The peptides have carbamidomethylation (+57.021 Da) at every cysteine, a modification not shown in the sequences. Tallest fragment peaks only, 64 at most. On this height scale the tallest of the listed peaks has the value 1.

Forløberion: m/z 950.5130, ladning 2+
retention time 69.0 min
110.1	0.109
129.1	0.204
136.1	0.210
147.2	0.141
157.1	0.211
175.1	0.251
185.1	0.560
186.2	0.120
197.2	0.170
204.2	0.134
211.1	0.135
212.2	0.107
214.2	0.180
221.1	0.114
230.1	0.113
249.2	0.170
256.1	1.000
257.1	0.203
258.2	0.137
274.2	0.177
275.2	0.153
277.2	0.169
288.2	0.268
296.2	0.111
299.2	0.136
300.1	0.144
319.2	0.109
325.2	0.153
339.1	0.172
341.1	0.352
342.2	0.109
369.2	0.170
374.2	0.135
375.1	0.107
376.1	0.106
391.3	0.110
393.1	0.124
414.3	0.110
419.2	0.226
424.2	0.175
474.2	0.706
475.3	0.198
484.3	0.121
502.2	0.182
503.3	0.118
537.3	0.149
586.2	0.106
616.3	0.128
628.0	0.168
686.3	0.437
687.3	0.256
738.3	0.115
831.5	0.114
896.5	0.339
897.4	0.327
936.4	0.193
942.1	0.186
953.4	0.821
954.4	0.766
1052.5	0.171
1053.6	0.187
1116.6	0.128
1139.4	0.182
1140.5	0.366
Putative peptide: IAAIYTQSVGPLPDGEIR
Probability correct: 99%
Calculated mass: 1899.0102 Da
Precursor error: +0.7 ppm
Share of listed intensity explained: 45%
Bond coverage: 11 of 17
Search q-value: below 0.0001
Stretches of unproven order: I1-A2, Y5-Q7, P11-L12, P13-D14, G15-E16
What each peak is:
* 136.1 = imm Y
* 157.1 = a(2)
* 175.1 = y(1)
* 185.1 = b(2)
* 256.1 = b(3)
* 288.2 = y(2)
* 341.1 = a(4)
* 369.2 = b(4)
* 474.2 = y(4)
* 475.3 = y(4) 13C
* 686.3 = y(6)
* 687.3 = y(6) 13C
* 896.5 = y(8)
* 936.4 = y(9)-NH3
* 953.4 = y(9)
* 1052.5 = y(10)
* 1139.4 = y(11)

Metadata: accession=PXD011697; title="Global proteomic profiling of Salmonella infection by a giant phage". Organism: Salmonella phage SPN3US. Recorded for this sample: material: cells; medium: M9CA medium with glucose. Enzymatic digestion was performed using trypsin. Acquisition instrument: Orbitrap Fusion Lumos. Fragments were measured at unit resolution, so match them within 0.5 m/z.